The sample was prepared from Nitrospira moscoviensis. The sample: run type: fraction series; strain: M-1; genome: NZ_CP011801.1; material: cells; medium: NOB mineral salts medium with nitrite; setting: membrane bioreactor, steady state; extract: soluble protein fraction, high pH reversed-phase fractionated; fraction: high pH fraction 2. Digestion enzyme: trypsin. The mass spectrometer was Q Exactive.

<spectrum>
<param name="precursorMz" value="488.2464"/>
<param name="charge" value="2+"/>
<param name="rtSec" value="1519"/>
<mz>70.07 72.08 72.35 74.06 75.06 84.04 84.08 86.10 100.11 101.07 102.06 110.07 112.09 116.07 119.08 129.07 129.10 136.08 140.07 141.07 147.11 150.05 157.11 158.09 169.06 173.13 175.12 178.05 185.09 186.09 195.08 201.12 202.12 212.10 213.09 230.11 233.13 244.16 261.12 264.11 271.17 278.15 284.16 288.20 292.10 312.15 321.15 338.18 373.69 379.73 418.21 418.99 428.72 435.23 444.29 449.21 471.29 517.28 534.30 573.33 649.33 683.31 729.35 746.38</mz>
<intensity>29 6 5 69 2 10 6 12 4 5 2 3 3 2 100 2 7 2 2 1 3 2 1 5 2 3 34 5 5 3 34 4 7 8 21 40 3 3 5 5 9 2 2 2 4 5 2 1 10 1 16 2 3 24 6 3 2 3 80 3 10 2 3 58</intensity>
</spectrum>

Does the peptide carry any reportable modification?
No, nothing to report.

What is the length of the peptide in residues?
Length: 8 residues.

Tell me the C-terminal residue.
Residue: arginine (R).

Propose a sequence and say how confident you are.
TQPDVPYR
Assignment confidence: 99%
Alternatives: none

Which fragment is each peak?
534.30,y4+
74.06,a1+
746.38,y6+
230.11,b2+
175.12,y1+
70.07,immonium P
435.23,y3+
213.09,b2-NH3+
418.21,y3-NH3+
649.33,y5+
373.69,y6++
84.04,immonium Q-NH3
212.10,b2-H2O+
202.12,a2+
72.08,immonium V
158.09,y1-NH3+
101.07,immonium Q
312.15,internal-PDV
261.12,internal-PY
729.35,y6-NH3+
517.28,y4-NH3+
428.72,y7-H2O++
112.09,immonium R-NH3
233.13,internal-PY-CO
136.08,immonium Y
321.15,y2-NH3+
338.18,y2+
157.11,y1-H2O+

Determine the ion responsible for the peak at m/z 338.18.
For m/z 338.18, the assignment is y2+: the last 2 residues (YR), charge 1+.

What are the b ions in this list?
b2.